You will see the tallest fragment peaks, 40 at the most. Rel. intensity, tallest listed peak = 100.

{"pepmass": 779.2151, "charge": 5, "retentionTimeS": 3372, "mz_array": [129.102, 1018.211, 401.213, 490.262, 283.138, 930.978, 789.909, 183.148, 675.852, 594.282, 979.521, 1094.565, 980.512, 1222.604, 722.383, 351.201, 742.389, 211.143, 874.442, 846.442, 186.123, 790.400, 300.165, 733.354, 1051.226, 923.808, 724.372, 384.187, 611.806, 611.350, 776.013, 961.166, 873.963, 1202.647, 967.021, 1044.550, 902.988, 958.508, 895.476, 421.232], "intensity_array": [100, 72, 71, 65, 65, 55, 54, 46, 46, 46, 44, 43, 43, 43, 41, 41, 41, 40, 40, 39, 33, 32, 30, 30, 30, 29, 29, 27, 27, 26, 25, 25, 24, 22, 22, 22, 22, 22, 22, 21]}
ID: NGKTPLMVAVLNNHEELVQLLLDKGADASVKNEFGK
Match probability: 99%
Modifications: none | Elemental formula: C171H283N47O54S | Theoretical neutral mass: 3891.0564 Da | Mass error: -4.4 ppm | Protein match: Fibronectin type 3 and ankyrin repeat domains protein 1 (FANK1, Q8TC84) | Organism: Homo sapiens | Residues the ladder does not order: N1-K3, P5-L6, A9-V10, L11-E16, L22-D23, G25-D27, A28-V30, N32-E33, F34-K36
Peak labels:
y1-H2O	129.102
b4	401.213
y9 2+	490.262
b3-NH3	283.138
b17 2+	930.978
y15 2+	789.909
int PL-CO	183.148
y13 2+	675.852
y5	594.282
y9	979.521
b18 2+	980.512
y12	1222.604
y6	722.383
y3	351.201
b7	742.389
int PL	211.143
b16 2+	874.442
y16 2+	846.442
y2-H2O	186.123
b3	300.165
b7-H2O	724.372
b4-NH3	384.187
y12 2+	611.806
b6	611.350
y26 3+	961.166
y18 2+	967.021
b19 2+	1044.550
y17 2+	902.988
y18-NH3 2+	958.508
b9-NH3	895.476
b8 2+	421.232

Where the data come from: This one is from Homo sapiens. The proteins were cleaved with trypsin. The technique used to fragment the peptides was HCD.